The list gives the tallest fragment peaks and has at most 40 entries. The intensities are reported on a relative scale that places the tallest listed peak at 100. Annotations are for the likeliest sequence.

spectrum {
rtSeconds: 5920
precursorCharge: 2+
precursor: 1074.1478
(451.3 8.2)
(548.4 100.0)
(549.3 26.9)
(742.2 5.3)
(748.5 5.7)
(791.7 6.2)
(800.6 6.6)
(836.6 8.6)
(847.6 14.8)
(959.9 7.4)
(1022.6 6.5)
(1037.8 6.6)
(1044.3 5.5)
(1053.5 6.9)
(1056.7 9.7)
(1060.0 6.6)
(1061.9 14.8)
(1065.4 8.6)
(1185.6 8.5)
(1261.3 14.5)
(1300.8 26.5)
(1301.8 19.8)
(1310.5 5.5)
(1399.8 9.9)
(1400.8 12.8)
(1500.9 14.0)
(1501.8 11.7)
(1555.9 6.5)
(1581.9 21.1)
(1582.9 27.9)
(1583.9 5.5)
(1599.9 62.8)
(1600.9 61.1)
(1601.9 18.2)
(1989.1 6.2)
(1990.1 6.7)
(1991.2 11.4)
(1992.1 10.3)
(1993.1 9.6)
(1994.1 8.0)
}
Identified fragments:
451.3  y1
548.4  y2
748.5  y4
847.6  y5
836.6  b2
1022.6  b4
1185.6  b5
1300.8  b6
1399.8  b7
1500.9  b8
1599.9  b9
800.6  b9++
1581.9  b9-H2O
1582.9  b9-NH3
1065.4  precursor-H2O++
549.3  y2 M+1
1301.8  b6 M+1
1501.8  b8 M+1
1583.9  b9-NH3 M+1
1600.9  b9 M+1
Proposed sequence: [+304.2071]-VK[+304.2071]GEYDVTVPK[+304.2071] [secure, 99%]
Modified residues: a TMTpro tag on the N-terminus, a TMTpro tag on K2 and a TMTpro tag on K11
Elemental formula: C80[13C]21H166N16[15N]6O27
Theoretical neutral mass: 2146.2819 Da
Mass error: -0.4 ppm
Explained intensity: 72%
Backbone bonds with an ion: 8 of 10
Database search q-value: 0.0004

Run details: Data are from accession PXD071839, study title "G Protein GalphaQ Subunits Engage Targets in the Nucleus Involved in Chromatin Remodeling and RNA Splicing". Sample species: Homo sapiens. Sample conditions: strain: HEK293A; material: cells; extract: streptavidin pulldown of biotinylated proteins; multiplexed conditions: Galphaq(Q209L)-TurboID, Galphaq(wild type)-TurboID, TurboID-CaaX control. The protease used was trypsin. The spectra come from Orbitrap Fusion, and fragmentation was by CID. MS2 resolution: low (0.5 m/z tolerance).